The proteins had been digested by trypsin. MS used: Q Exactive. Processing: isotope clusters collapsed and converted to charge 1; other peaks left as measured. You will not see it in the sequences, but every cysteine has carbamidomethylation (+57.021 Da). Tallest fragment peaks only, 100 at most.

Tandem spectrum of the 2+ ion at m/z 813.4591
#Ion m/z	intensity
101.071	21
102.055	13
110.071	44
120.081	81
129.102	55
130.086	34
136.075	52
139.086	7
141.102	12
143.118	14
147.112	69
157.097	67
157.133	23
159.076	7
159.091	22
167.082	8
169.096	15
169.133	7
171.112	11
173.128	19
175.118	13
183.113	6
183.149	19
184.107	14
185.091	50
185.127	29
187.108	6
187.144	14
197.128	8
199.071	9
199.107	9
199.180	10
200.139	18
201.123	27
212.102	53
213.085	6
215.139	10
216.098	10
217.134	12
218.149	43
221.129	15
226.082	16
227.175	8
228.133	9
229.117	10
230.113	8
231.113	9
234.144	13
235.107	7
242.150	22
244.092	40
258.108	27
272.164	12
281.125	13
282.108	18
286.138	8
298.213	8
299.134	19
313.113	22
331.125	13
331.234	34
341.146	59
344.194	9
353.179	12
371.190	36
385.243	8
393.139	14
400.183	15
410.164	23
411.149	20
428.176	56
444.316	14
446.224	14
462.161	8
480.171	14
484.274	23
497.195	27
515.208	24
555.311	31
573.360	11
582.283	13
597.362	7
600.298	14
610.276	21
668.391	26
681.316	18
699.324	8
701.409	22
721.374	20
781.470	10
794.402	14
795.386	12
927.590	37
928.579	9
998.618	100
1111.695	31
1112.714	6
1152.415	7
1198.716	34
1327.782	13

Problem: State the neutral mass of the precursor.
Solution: 1624.904 Da, obtained as 2 × (m/z − 1.00728).

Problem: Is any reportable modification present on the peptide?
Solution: No modifications to list.

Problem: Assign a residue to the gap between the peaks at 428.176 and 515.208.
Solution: They sit 87.032 apart, and that matches serine (S) (residue mass 87.032).

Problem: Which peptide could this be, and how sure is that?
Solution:
#1 SPNESIALIQEIIAK: secure, 99%

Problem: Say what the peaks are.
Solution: [(147.112, "y1"), (218.149, "y2"), (331.234, "y3"), (444.316, "y4"), (573.360, "y5"), (701.409, "y6"), (927.590, "y8"), (998.618, "y9"), (1111.695, "y10"), (1327.782, "y12"), (185.091, "b2"), (299.134, "b3"), (428.176, "b4"), (515.208, "b5"), (699.324, "b7"), (129.102, "y1-H2O"), (130.086, "y1-NH3"), (200.139, "y2-H2O"), (201.123, "y2-NH3"), (167.082, "b2-H2O"), (281.125, "b3-H2O"), (282.108, "b3-NH3"), (410.164, "b4-H2O"), (411.149, "b4-NH3"), (497.195, "b5-H2O"), (610.276, "b6-H2O"), (681.316, "b7-H2O"), (794.402, "b8-H2O"), (795.386, "b8-NH3"), (157.097, "a2"), (400.183, "a4"), (298.213, "int. IAL"), (313.113, "int. NES-H2O"), (331.125, "int. NES"), (341.146, "int. PNE"), (353.179, "int. IQE-H2O"), (371.190, "int. IQE"), (385.243, "int. SIAL"), (484.274, "int. LIQE"), (101.071, "immonium Q"), (102.055, "immonium E")]